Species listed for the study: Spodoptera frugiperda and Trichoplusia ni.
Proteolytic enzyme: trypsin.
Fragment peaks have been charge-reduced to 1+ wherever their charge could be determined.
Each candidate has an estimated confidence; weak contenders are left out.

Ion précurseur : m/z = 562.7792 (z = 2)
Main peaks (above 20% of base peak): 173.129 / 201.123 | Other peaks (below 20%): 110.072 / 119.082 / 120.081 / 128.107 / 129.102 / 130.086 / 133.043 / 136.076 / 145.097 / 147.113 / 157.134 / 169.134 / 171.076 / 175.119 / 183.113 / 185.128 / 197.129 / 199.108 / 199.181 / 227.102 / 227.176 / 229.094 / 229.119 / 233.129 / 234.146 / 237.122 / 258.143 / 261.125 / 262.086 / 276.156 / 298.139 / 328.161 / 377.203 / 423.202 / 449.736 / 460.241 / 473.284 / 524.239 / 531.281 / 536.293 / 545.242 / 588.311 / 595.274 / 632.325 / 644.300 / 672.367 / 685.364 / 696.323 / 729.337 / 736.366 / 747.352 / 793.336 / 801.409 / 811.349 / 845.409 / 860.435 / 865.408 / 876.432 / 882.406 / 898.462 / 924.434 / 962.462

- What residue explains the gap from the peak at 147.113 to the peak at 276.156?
  A difference of 129.043 is observed; it matches glutamate (E), residue mass 129.043.

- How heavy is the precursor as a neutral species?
  Applying (m/z − 1.00728) × 2 yields 1123.544 Da.

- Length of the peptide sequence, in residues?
  Length: 10 residues.

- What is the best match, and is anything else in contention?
  - SIIDTAM[Oxidation]TEK - secure

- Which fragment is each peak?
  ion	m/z
y1	147.113
y2	276.156
y3	377.203
y4	524.239
y5	595.274
y5(2+)	298.139
y6	696.323
y7	811.349
y8	924.434
b2	201.123
y1-18	129.102
y1-17	130.086
y2-18	258.143
y4-64	460.241
y5-64	531.281
y6-64	632.325
y7-64	747.352
y7-18	793.336
y8-64	860.435
b2-18	183.113
a2	173.129
int. II-28	199.181
int. II	227.176
int. ID	229.119

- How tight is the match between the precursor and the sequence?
  Calculation gives m/z 562.7788, hence an error of +0.7 ppm.

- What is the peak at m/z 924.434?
  That peak, m/z 924.434, is y8: the last 8 residues (IDTAMTEK), charge 1+.